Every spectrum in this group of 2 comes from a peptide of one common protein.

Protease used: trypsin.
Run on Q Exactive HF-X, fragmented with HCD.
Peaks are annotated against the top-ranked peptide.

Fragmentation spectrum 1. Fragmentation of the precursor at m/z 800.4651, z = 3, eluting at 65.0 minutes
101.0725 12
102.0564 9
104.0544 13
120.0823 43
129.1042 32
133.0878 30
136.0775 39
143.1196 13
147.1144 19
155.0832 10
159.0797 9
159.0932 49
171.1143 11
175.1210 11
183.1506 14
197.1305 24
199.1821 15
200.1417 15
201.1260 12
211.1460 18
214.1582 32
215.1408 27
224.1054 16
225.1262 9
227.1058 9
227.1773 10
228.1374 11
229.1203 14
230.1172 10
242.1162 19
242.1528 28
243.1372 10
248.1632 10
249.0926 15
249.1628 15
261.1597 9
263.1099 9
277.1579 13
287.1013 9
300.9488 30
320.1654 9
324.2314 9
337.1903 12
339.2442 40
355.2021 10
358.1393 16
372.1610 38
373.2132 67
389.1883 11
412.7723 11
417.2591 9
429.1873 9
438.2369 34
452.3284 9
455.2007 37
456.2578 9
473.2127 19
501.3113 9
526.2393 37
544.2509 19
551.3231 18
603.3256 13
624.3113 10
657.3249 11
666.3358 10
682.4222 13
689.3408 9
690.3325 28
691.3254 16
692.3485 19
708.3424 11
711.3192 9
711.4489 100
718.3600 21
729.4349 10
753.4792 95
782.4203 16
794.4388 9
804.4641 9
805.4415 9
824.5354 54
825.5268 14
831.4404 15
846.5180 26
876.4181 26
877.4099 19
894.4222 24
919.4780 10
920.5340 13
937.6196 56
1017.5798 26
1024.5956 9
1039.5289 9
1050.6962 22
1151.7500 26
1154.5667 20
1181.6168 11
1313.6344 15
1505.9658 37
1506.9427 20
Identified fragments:
147.1144,y1 +K
373.2132,y3 +PE
501.3113,y4 +K
711.4489,y6 +PI
824.5354,y7 +L
412.7723,y7²⁺
937.6196,y8 +I
1050.6962,y9 +I
1151.7500,y10 +T
1505.9658,y14
753.4792,y14²⁺
846.5180,y15²⁺ +W
242.1528,b2 +QL
389.1883,b3 +M(ox)
708.3424,b6 +TAF
894.4222,b7 +W
129.1042,y1-H2O
355.2021,y3-H2O
225.1262,b2-NH3
372.1610,b3-NH3
473.2127,b4-NH3
544.2509,b5-NH3
690.3325,b6-H2O
691.3254,b6-NH3
876.4181,b7-H2O
877.4099,b7-NH3
101.0725,a1
214.1582,a2
155.0832,PG internal
183.1506,LP-CO internal
197.1305,LT-H2O internal
199.1821,II-CO internal
201.1260,SL internal
211.1460,LP internal
215.1408,LT internal
224.1054,PGS-H2O internal
227.1058,PE internal
227.1773,II internal
242.1162,PGS internal
249.0926,M(ox)T internal
320.1654,TAF internal
324.2314,ILP internal
339.2442,PIK internal
452.3284,LPIK internal
102.0564,Imm-E
104.0544,Imm-M
120.0823,Imm-F
159.0932,Imm-W
Candidate: QLM(ox)TAFWPGSLTIILPIKPEK
P(correct): 99%

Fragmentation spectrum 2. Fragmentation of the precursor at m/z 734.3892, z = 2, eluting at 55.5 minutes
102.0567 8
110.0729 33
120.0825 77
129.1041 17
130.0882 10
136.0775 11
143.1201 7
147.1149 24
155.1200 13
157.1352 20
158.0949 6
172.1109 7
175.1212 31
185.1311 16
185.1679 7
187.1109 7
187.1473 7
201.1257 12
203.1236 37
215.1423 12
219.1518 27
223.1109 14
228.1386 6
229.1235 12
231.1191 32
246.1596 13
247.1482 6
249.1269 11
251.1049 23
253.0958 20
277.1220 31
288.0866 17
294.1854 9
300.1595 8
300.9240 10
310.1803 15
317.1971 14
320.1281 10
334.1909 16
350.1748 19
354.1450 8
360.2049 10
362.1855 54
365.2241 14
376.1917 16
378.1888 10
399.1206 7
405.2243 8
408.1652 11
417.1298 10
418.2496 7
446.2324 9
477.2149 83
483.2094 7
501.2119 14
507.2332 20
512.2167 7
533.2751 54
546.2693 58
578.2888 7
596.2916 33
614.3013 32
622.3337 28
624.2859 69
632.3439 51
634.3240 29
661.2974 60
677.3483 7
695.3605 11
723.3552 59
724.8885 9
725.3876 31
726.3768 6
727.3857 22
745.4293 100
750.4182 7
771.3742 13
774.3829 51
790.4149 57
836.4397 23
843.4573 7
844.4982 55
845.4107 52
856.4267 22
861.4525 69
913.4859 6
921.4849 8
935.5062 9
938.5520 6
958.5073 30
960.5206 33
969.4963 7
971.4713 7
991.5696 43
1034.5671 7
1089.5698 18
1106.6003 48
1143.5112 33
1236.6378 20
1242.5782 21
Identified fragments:
175.1212,y1 +R
246.1596,y2 +A
317.1971,y3 +A
533.2751,y5 +SE
632.3439,y6 +V
745.4293,y7 +L
844.4982,y8 +V
991.5696,y9 +F
1106.6003,y10 +D
622.3337,y11²⁺ +H
362.1855,b3 +(pyro)-QLH
477.2149,b4 +D
624.2859,b5 +F
723.3552,b6 +V
836.4397,b7 +L
935.5062,b8 +V
158.0949,y1-NH3
1089.5698,y10-NH3
334.1909,a3
596.2916,a5
695.3605,a6
725.3876,precursor-H2O²⁺
187.1109,VS internal
219.1518,FV-CO internal
247.1482,FV internal
253.0958,HD internal
102.0567,Imm-E
110.0729,Imm-H
120.0825,Imm-F
Candidate: (pyro)-QLHDFVLVSEAAR
P(correct): 90%

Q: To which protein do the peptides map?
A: Threonylcarbamoyl-AMP synthase (KII88_08925, A0AB35G1F5, Leuconostoc gelidum).

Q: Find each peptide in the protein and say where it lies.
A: QLHDFVLVSEAAR (68-80), QLMTAFWPGSLTIILPIKPEK (81-101).

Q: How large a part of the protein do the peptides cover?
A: covered=34; length=335 residues; coverage=10%